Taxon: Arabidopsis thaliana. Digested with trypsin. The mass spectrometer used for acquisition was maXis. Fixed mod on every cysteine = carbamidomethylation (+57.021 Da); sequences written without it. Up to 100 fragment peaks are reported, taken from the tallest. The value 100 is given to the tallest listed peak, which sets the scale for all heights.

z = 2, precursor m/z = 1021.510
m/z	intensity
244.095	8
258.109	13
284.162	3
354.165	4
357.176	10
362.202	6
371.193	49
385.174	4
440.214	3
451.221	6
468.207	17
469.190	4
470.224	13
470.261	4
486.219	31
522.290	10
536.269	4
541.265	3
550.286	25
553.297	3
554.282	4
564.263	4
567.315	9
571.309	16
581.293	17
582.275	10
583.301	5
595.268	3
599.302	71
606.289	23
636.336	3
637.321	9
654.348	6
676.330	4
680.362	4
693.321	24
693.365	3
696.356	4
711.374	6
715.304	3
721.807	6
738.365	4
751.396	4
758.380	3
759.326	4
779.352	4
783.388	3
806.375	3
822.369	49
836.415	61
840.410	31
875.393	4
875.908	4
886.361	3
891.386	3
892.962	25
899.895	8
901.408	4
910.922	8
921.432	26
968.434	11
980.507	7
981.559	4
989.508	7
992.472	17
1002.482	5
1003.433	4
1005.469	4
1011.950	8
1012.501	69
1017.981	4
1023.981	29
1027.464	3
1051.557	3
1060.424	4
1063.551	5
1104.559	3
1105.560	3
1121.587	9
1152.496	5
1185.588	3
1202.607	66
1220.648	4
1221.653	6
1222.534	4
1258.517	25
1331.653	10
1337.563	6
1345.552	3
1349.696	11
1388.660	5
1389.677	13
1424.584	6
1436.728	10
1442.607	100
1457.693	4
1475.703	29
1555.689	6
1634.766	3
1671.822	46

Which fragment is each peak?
{"y3 +TNK": 362.202, "y5 +PM[+15.9949]": 606.289, "y6 +S": 693.321, "y7 +E": 822.369, "y8 +V": 921.432, "y9 +A": 992.472, "y10 +L": 1105.560, "y11 +P": 1202.607, "y12 +E": 1331.653, "y13 +G": 1388.660, "y14 +S": 1475.703, "y14++": 738.365, "y16 +PV": 1671.822, "y16++": 836.415, "y17++ +L": 892.962, "b2 +QE": 258.109, "b3 +L": 371.193, "b5 +PV": 567.315, "b6 +S": 654.348, "b7 +G": 711.374, "b8 +E": 840.410, "b11 +PLA": 1121.587, "b12 +V": 1220.648, "b13 +E": 1349.696, "b14 +S": 1436.728, "y11-NH3": 1185.588, "y14-H2O": 1457.693, "b3-NH3": 354.165, "b4-NH3": 451.221, "b5-NH3": 550.286, "b6-H2O": 636.336, "b6-NH3": 637.321, "b7-H2O": 693.365, "b11-NH3": 1104.559, "precursor-CH4SO++": 989.508, "precursor-H2O++": 1012.501, "internal PVS": 284.162, "internal PVSGE": 470.224, "b12 isotope": 1221.653}

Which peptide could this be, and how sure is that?
1. QELPVSGEPLAVESPM[+15.9949]TNK (confident)
Apparently also in the isolation window: EIDQLPSPTSSNHDLDADS [z=2] - b4 486.219, b5 599.302, b6 696.356, b7 783.388, y10 1060.424, y12 1258.517, y13 1345.552, y14 1442.607, y15 1555.689, b15 1634.766